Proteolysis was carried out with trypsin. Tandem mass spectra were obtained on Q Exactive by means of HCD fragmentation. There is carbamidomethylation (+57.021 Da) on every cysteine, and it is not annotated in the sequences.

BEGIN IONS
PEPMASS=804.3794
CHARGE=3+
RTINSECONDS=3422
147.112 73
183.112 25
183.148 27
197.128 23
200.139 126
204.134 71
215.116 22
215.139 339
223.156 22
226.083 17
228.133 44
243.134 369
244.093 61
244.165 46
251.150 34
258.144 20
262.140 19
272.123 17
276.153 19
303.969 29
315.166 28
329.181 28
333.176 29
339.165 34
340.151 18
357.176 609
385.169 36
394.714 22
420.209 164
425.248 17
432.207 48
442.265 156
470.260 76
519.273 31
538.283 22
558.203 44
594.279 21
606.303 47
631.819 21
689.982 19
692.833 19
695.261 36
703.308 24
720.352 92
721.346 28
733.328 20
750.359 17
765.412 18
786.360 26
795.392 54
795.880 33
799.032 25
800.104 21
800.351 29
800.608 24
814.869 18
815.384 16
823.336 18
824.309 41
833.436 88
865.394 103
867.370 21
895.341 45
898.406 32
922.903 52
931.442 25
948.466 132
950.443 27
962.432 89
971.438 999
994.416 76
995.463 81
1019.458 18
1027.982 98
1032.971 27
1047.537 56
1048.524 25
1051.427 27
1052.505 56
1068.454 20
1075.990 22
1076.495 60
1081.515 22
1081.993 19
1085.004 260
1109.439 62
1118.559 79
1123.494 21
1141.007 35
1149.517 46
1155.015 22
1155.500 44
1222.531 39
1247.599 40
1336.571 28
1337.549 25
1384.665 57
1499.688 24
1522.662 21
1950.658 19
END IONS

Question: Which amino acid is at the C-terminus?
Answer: Lysine [K].

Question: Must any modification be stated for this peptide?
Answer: No reportable modification.

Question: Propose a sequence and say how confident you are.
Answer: LENLPDTEDHEAVDINSVSEGK
Est. probability: 99%
Other possibilities: none in contention

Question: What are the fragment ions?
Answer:
m/z 147.112: y1 +K
m/z 204.134: y2 +G
m/z 333.176: y3 +E
m/z 420.209: y4 +S
m/z 519.273: y5 +V
m/z 606.303: y6 +S
m/z 720.352: y7 +N
m/z 833.436: y8 +I
m/z 948.466: y9 +D
m/z 1047.537: y10 +V
m/z 1118.559: y11 +A
m/z 1247.599: y12 +E
m/z 1384.665: y13 +H
m/z 692.833: y13++
m/z 1499.688: y14 +D
m/z 750.359: y14++
m/z 814.869: y15++ +E
m/z 865.394: y16++ +T
m/z 922.903: y17++ +D
m/z 971.438: y18++ +P
m/z 1027.982: y19++ +L
m/z 1085.004: y20++ +N
m/z 1149.517: y21++ +E
m/z 243.134: b2 +LE
m/z 357.176: b3 +N
m/z 470.260: b4 +L
m/z 315.166: y3-H2O
m/z 931.442: y9-NH3
m/z 962.432: y18-H2O++
m/z 1019.458: y19-NH3++
m/z 1075.990: y20-H2O++
m/z 1076.495: y20-NH3++
m/z 1141.007: y21-NH3++
m/z 339.165: b3-H2O
m/z 340.151: b3-NH3
m/z 215.139: a2
m/z 329.181: a3
m/z 442.265: a4
m/z 200.139: internal-NL-CO
m/z 226.083: internal-EN-H2O
m/z 228.133: internal-NL
m/z 244.093: internal-EN
m/z 558.203: internal-PDTED
m/z 695.261: internal-PDTEDH

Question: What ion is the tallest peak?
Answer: m/z 971.438 corresponds to y18++, i.e. the last 18 residues (PDTEDHEAVDINSVSEGK), charge 2+.

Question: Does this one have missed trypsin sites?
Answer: Count: 0.

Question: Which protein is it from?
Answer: non-specific serine/threonine protein kinase (SLK, G3X696), residues 431 to 452.